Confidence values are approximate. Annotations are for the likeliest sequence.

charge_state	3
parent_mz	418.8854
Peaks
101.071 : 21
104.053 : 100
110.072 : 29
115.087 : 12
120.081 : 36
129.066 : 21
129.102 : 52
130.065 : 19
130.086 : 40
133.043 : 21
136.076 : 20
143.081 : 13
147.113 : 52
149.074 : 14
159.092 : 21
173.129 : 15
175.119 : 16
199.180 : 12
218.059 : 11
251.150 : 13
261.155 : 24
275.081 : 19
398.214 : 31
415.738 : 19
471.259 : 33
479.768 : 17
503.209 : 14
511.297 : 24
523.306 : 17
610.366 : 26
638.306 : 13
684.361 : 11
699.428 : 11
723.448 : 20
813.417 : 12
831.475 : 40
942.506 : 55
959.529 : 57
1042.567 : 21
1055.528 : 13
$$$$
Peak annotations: 147.113 y1; 261.155 y2; 398.214 y3; 511.297 y4; 610.366 y5; 723.448 y6; 129.066 b2; 129.102 y1-H2O; 130.086 y1-NH3; 101.071 a2; 275.081 internal-GGC[Carbamidomethyl]; 110.072 immonium H; 133.043 immonium C(cam); 159.092 immonium W
Sequences that fit:
- AGGC[Carbamidomethyl]WLVIHNK: very strong
Formula: C56H87N17O14S; Theoretical neutral mass: 1253.6339 Da; Bonds covered: 7 of 10; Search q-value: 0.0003; Protein match: Cytochrome b5 (NEMVEDRAFT_v1g107007, A7S6Y9); Taxon: Nematostella vectensis; Stretches of unproven order: A1-G2, G3-W5

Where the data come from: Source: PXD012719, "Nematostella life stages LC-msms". The biological source of the sample is Nematostella vectensis. Proteolysis: trypsin. Mass spectrometer: Q Exactive. Fragment m/z values are singly charged equivalents where a charge could be assigned, and as recorded otherwise.